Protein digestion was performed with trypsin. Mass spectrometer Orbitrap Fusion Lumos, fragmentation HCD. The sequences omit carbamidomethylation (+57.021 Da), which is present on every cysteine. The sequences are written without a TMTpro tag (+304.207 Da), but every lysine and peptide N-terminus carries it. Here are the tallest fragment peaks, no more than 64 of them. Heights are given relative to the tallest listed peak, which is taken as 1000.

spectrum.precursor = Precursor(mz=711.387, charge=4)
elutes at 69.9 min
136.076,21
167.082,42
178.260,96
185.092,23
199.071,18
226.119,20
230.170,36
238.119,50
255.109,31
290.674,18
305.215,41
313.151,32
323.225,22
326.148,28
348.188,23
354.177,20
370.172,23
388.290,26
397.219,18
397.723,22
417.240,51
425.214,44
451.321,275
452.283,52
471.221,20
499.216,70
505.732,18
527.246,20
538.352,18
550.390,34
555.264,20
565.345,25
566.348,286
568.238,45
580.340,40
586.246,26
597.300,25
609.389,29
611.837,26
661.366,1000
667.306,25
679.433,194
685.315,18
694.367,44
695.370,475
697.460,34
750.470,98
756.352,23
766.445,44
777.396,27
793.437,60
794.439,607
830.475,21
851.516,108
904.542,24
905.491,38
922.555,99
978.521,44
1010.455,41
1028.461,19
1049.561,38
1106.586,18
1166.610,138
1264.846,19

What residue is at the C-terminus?
It is lysine (K).

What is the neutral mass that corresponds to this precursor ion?
Neutral mass = 4 × (m/z − 1.00728) = 2841.519 Da.

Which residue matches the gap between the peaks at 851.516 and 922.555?
Taking the difference yields 71.039, in agreement with alanine (A), residue mass 71.037.

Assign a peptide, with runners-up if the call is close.
FQDVPSAGGESVAGGGTVATALDK
Reliability: 99%
Next best: none found

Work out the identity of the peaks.
451.32  y1
566.35  y2
679.43  y3
750.47  y4
851.52  y5
922.56  y6
452.28  b1
580.34  b2
695.37  b3
794.44  b4
978.52  b6
1049.56  b7
1106.59  b8
904.54  y6-18
766.45  a4
167.08  internal PS-18
185.09  internal PS
313.15  internal PSAG
370.17  internal PSAGG
499.22  internal PSAGGE
305.22  tag ion

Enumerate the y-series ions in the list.
y1, y2, y3, y4, y5 and y6.